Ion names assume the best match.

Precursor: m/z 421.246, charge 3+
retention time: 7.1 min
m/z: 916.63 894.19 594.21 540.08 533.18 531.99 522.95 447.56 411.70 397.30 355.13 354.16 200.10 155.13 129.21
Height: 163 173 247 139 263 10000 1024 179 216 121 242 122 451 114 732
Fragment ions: 531.99 y10++, 522.95 y10-H2O++, 200.10 b2+, 594.21 y5+, 540.08 b6+
Peptide: AKPATAKGQYVK
How sure: 0.90
Theoretical neutral mass: 1260.7190 Da; Intensity explained: 84%; From protein: Large ribosomal subunit protein uL1 (rplA, A0A2T5IJB3); Location: 199-210; Taxon: Trichococcus patagoniensis; Precursor neutral mass: 1260.716 Da; Residues the ladder does not order: A1-K2, P3-A6, G8-K12

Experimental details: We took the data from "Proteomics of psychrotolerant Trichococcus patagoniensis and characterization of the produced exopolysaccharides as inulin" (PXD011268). The biological source of the sample is Trichococcus patagoniensis. The peptides come from proteins digested with trypsin. Acquisition: CID on LTQ Orbitrap. Expect fragment mass errors of up to 0.5 m/z.